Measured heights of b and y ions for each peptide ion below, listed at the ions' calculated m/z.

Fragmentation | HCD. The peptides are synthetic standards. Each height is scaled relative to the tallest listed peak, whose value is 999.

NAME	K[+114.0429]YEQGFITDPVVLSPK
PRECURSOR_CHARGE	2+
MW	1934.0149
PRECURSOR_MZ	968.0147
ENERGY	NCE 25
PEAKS
739.471: 999 y7
1272.720: 979 y12
955.546: 889 y9
1068.630: 719 y10
535.251: 679 b3
1529.821: 589 y14
406.208: 569 b2
980.484: 539 b7
244.166: 519 y2
663.310: 519 b4
1196.558: 519 b9
331.198: 490 y3
867.400: 490 b6
1400.778: 420 y13
1215.698: 310 y11
444.282: 300 y4
854.498: 260 y8
720.331: 220 b5
543.350: 180 y5
1604.832: 180 b13
1081.531: 160 b8
1691.864: 160 b14
1491.748: 150 b12
1692.884: 130 y15
1392.679: 110 b11
696.843: 60 b11^2+
746.378: 40 b12^2+
846.436: 30 b14^2+
846.946: 30 y15^2+
147.113: 20 y1

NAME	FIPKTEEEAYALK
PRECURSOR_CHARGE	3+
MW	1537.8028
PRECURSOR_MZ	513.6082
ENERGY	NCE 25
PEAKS
639.832: 999 y11^2+
261.160: 110 b2
1053.510: 50 y9
591.306: 30 y10^2+
147.113: 10 y1
565.334: 10 y5
696.374: 10 y12^2+

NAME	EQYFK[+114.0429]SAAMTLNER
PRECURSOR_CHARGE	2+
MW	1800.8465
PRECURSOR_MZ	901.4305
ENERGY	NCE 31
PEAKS
992.483: 999 y9
905.451: 350 y8
834.414: 340 y7
1234.621: 320 y10
258.108: 270 b2
763.377: 210 y6
632.336: 200 y5
1381.689: 170 y11
421.172: 150 b3
418.204: 100 y3
531.289: 100 y4
691.348: 80 y11^2+
1544.753: 80 y12
617.814: 70 y10^2+
175.119: 60 y1
772.880: 60 y12^2+
304.162: 40 y2
568.240: 30 b4
810.378: 30 b5

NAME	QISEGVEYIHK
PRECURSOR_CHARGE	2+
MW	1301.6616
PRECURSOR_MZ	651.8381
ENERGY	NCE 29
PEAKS
1061.526: 999 y9
845.452: 549 y7
284.172: 500 y2
689.362: 330 y5
242.150: 210 b2
560.319: 210 y4
974.494: 180 y8
147.113: 150 y1
531.267: 140 y9^2+
397.256: 110 y3
788.430: 100 y6
578.785: 80 b10^2+
1174.610: 50 y10
329.182: 40 b3
423.229: 40 y7^2+
487.751: 20 y8^2+
587.809: 20 y10^2+
1156.563: 20 b10
345.184: 10 y5^2+
515.246: 10 b5

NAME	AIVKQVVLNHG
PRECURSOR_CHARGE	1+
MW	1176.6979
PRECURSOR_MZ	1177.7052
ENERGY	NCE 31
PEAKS
639.419: 999 b6
738.487: 909 b7
1102.673: 749 b10
851.571: 649 b8
540.350: 609 b5
539.294: 579 y5
638.362: 360 y6
965.614: 330 b9
213.098: 310 y2
440.225: 300 y4
284.197: 210 b3
327.141: 210 y3
185.128: 170 b2
894.516: 170 y8
766.421: 160 y7
412.292: 150 b4

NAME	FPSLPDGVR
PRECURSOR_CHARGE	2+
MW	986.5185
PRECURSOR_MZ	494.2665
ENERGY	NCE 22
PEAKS
420.732: 999 y8^2+
543.289: 589 y5
743.405: 460 y7
245.128: 210 b2
445.245: 130 b4
331.209: 80 y3
656.373: 80 y6
840.457: 80 y8
272.148: 70 y5^2+
332.160: 60 b3
446.236: 30 y4
657.324: 30 b6
175.119: 10 y1

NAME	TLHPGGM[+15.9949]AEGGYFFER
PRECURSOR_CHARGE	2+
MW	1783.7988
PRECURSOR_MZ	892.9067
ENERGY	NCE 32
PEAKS
352.198: 999 b3
1433.615: 430 y13
717.311: 380 y13^2+
785.841: 180 y14^2+
875.405: 170 y7
175.119: 110 y1
1336.563: 90 y12
1075.484: 80 y9
1004.447: 70 y8
818.383: 40 y6
451.230: 30 y3
1279.541: 30 y11
304.162: 20 y2
598.298: 20 y4
761.362: 20 y5
215.139: 10 b2
506.272: 10 b5
563.294: 10 b6
710.329: 10 b7
1187.515: 10 b12
1334.583: 10 b13

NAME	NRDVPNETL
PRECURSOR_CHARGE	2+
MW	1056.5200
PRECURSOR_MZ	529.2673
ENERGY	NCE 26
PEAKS
485.247: 999 b4
825.385: 879 b7
233.150: 430 y2
413.196: 360 b7^2+
696.342: 340 b6
573.288: 300 y5
463.720: 290 b8^2+
926.433: 170 b8
132.102: 140 y1
386.178: 70 b3
348.675: 50 b6^2+
291.653: 40 b5^2+
582.299: 40 b5
271.151: 20 b2
362.192: 20 y3

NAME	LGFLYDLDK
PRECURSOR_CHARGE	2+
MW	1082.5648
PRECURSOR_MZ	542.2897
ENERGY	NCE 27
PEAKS
653.314: 999 y5
970.488: 949 y8
766.398: 699 y6
318.181: 450 b3
913.467: 450 y7
171.113: 270 b2
457.237: 210 y7^2+
490.251: 170 y4
375.224: 110 y3
262.140: 80 y2
431.265: 50 b4
147.113: 40 y1
709.356: 30 b6
383.703: 10 y6^2+

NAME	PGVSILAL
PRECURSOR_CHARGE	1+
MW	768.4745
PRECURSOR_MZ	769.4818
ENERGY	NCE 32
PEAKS
341.182: 999 b4
254.150: 932 b3
454.266: 752 b5
567.350: 471 b6
155.081: 404 b2
638.387: 258 b7

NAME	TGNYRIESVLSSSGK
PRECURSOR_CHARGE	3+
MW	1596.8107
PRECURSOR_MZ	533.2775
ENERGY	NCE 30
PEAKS
748.889: 999 y14^2+
720.378: 659 y13^2+
465.230: 579 y5
578.314: 569 y6
663.357: 310 y12^2+
159.076: 210 b2
147.113: 200 y1
764.415: 200 y8
921.442: 170 b8
378.198: 150 y4
1020.511: 150 b9
291.166: 120 y3
581.825: 110 y11^2+
677.383: 110 y7
204.134: 100 y2
592.284: 90 b5
834.410: 90 b7
461.225: 80 b8^2+
417.709: 70 b7^2+
893.457: 70 y9
289.661: 50 y6^2+
296.646: 50 b5^2+
273.119: 40 b3
339.195: 40 y7^2+
705.368: 40 b6
510.759: 20 b9^2+
726.360: 20 b14^2+

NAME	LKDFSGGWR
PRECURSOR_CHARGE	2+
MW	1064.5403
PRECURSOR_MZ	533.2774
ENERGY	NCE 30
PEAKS
824.369: 999 y7
709.342: 400 y6
562.273: 220 y5
357.213: 100 b3
242.186: 90 b2
475.241: 90 y4
175.119: 40 y1
504.282: 30 b4
418.220: 10 y3
591.314: 10 b5
705.357: 10 b7
891.436: 10 b8

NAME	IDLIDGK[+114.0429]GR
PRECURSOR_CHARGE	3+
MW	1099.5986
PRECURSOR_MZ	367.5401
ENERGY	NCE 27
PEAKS
646.327: 999 y5
229.118: 549 b2
531.300: 400 y4
759.411: 320 y6
232.140: 170 y2
342.202: 140 b3
474.278: 110 y3
237.643: 90 y3^2+
380.209: 90 y6^2+
266.154: 40 y4^2+
323.667: 30 y5^2+
175.119: 20 y1
436.751: 20 y7^2+

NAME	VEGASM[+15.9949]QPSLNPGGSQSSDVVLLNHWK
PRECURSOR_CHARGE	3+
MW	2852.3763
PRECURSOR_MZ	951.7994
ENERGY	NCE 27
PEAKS
1068.048: 999 y20^2+
862.442: 701 y16^2+
719.303: 298 b7
919.463: 234 y17^2+
1130.515: 213 b11
810.462: 170 y6
909.531: 149 y7
584.294: 128 y4
1297.690: 128 y11
697.378: 106 y5
1249.111: 106 y23^2+
229.118: 85 b2
286.140: 85 b3
1016.472: 85 b10
1210.658: 85 y10
1723.876: 85 y16
333.192: 64 y2
357.177: 64 b4
591.244: 64 b6
1008.599: 64 y8
1132.077: 64 y21^2+
1205.595: 64 y22^2+
1313.140: 64 y25^2+
147.113: 42 y1
470.251: 42 y3
649.349: 42 y11^2+
785.405: 42 y14^2+
813.915: 42 y15^2+
903.388: 42 b9
976.005: 42 y18^2+
1019.521: 42 y19^2+
444.209: 21 b5
756.894: 21 y13^2+
816.356: 21 b8
1425.749: 21 y12